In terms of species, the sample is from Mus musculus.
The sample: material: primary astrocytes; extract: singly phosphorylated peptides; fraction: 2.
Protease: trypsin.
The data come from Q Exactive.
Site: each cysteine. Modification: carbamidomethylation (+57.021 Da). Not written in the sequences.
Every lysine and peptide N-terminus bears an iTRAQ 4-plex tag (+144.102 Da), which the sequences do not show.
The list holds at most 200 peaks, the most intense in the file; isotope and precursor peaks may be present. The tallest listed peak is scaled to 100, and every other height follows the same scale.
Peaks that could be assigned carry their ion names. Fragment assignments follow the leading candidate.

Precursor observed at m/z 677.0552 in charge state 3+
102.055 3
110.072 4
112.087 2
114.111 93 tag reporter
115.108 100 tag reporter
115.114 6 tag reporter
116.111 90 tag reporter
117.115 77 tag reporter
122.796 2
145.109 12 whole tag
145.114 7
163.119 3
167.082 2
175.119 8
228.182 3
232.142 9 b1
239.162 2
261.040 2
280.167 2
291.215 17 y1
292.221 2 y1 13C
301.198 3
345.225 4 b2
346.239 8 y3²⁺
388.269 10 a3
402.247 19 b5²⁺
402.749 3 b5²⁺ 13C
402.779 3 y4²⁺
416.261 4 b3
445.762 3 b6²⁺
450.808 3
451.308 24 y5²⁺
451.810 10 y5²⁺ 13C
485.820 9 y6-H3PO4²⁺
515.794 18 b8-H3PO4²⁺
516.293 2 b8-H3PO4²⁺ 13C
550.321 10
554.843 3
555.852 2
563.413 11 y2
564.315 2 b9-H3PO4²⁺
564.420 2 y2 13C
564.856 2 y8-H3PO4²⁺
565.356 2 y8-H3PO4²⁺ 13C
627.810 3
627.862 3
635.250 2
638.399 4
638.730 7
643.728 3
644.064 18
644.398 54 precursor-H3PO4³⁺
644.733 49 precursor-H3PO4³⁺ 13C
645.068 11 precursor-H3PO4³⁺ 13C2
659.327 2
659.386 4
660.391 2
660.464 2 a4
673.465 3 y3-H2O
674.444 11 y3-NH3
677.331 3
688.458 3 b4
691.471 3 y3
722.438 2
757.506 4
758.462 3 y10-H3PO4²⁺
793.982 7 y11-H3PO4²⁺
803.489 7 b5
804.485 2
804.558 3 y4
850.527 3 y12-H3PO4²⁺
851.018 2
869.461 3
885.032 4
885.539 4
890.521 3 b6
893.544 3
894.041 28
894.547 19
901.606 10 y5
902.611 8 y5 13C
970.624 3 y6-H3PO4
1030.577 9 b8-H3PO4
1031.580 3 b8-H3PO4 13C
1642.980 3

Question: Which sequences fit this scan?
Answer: SLAKDSAS[+79.9663]PIQKK
Confidence in the match: secure